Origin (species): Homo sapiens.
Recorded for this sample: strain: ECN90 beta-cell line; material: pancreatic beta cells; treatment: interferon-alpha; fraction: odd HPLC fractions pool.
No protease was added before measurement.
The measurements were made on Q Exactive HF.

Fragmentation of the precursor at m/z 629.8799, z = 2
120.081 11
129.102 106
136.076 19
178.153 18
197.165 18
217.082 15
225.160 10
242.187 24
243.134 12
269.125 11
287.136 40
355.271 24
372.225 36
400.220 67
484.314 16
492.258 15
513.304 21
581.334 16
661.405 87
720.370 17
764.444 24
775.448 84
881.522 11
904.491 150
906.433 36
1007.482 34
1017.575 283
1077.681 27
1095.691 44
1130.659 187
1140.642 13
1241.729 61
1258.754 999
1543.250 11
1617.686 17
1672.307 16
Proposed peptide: KLIENPLLRY, 99%
Formula: C59H99N15O15; Bond coverage: 6 of 9; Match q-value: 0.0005; Protein match: SHC SH2 domain-binding protein 1 (SHCBP1, Q8NEM2); Residues: 300-309; Species: Homo sapiens; Observed mass: 1257.745 Da; Residues whose order the peaks leave open: P6-R9
Peak identities: 136.076 is immonium Y | 225.160 is b2-17 | 242.187 is b2 | 355.271 is b3 | 484.314 is b4 | 581.334 is b5-17 | 661.405 is y5 | 775.448 is y6 | 904.491 is y7 | 1017.575 is y8 | 1077.681 is b9 | 1130.659 is y9 | 1258.754 is prec